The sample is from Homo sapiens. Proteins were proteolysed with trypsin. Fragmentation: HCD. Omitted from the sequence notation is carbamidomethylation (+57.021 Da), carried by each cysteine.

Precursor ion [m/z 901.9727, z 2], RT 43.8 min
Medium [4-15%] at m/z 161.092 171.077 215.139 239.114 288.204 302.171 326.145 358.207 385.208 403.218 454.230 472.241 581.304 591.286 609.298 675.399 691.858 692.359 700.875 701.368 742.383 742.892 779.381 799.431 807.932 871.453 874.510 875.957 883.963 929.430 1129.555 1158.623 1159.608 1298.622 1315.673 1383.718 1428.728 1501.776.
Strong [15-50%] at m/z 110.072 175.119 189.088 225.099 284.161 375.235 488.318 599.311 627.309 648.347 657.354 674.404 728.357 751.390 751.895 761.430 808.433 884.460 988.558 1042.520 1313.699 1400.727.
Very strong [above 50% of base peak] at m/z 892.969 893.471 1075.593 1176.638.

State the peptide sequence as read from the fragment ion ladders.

A precursor at m/z 901.9727 with charge 2+ means a neutral mass of 1801.931 Da.

y ladder from the C-terminus, baseline water + proton = 19.018:
y1 175.119: +156.101 = R
y2 288.204: +113.085 = L/I
y3 375.235: +87.031 = S
y4 488.318: +113.083 = L/I
y5 674.404: +186.086 = W
y6 761.430: +87.026 = S
y7 874.510: +113.080 = L/I
y8 988.558: +114.048 = N
y9 1075.593: +87.035 = S
y10 1176.638: +101.045 = T
y11 1313.699: +137.061 = H
y12 1400.727: +87.028 = S
y13 1501.776: +101.049 = T
From the final y ion to the whole peptide (MH+): 301.16 = a gap of unknown composition

b series | from N-terminus | start H+ (1.007):
b2 189.088: +188.081 = a gap that may be G + M, or S + T (this step gives no order)
b3 302.171: +113.083 = L/I
b4 403.218: +101.047 = T
b6 627.309: +224.091 = a gap that may be H + S (this step gives no order)
b7 728.357: +101.048 = T
b9 929.430: +201.073 = a gap that may be N + S (this step gives no order)
b10 1042.520: +113.090 = L/I
b11 1129.555: +87.035 = S
b13 1428.728: +299.173 = a gap that may be L/I + W (this step gives no order)
Delta (MH+ - H2O - last b): 356.20 = a gap of unknown composition

These singly charged ions give only part of the sequence: (188.081 Da)LTSHTSNLSWLSLR. L = Leu or Ile.

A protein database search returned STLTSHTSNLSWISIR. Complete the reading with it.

188.081: ST, 188.080 by calculation
Total: 1801.932 Da calculated, 1801.931 Da from the precursor.

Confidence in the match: 0.99
Ion assignments: 110.072: imm(H), 161.092: a2, 171.077: b2-H2O, 175.119: y1, 189.088: b2, 215.139: internal-TL, 225.099: internal-SH, 239.114: internal-HT, 284.161: b3-H2O, 288.204: y2, 302.171: b3, 326.145: internal-TSH, 358.207: y3-NH3, 375.235: y3, 385.208: b4-H2O, 403.218: b4, 472.241: b5-H2O, 488.318: y4, 599.311: a6, 609.298: b6-H2O, 627.309: b6, 648.347: y11-H2O^2, 657.354: y11^2, 674.404: y5, 691.858: y12-H2O^2, 692.359: y12-NH3^2, 700.875: y12^2, 728.357: b7, 742.383: y13-H2O^2, 751.390: y13^2, 751.895: y13^2 M+1, 761.430: y6, 799.431: y14-NH3^2, 807.932: y14^2, 808.433: y14^2 M+1, 874.510: y7, 892.969: p-H2O^2, 893.471: p-NH3^2, 929.430: b9, 988.558: y8, 1042.520: b10, 1075.593: y9, 1129.555: b11, 1158.623: y10-H2O, 1159.608: y10-NH3, 1176.638: y10, 1313.699: y11, 1383.718: y12-NH3, 1400.727: y12, 1428.728: b13, 1501.776: y13